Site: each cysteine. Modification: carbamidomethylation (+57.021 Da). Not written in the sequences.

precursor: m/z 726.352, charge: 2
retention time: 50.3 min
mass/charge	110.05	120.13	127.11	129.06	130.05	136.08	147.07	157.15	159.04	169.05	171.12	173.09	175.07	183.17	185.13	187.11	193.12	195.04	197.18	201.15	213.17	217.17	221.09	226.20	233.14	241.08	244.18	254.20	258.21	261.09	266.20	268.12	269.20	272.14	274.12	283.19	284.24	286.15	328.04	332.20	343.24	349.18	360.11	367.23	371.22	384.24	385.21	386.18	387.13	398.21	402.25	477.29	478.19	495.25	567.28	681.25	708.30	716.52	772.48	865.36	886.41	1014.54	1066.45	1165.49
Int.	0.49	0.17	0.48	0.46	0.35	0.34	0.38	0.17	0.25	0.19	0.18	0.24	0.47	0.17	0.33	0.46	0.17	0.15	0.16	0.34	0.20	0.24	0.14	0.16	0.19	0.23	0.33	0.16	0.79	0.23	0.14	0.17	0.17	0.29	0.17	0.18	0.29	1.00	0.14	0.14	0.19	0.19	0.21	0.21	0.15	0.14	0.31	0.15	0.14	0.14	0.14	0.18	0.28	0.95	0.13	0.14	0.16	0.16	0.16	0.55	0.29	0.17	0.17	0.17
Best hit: EMYAAGAAGNEVLR
Chance of being right: 0.90
Other contenders: none close
Mods: none
Chemical formula: C61H98N18O21S
Theoretical neutral mass: 1450.6875 Da
Share of listed intensity explained: 17%
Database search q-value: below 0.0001
From protein: Uncharacterized protein (SPN3US_0018, G5DEB1)
Location: 133-146
Species: Salmonella phage
Precursor neutral mass: 1450.689 Da
Stretches of unproven order: E1-M2, Y3-A4, G6-L13
Labelled peaks: y1 175.07; y9 886.41; b2 261.09; b4 495.25; y1-H2O 157.15; b4-H2O 477.29; a2 233.14; immonium Y 136.08

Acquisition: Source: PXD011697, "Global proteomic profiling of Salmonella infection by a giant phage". Sample from Salmonella phage SPN3US. Experimental condition: material: cells; medium: M9CA medium with glucose. The digesting enzyme was trypsin. Spectra were acquired on Orbitrap Fusion Lumos. Fragments were measured at unit resolution, so match them within 0.5 m/z.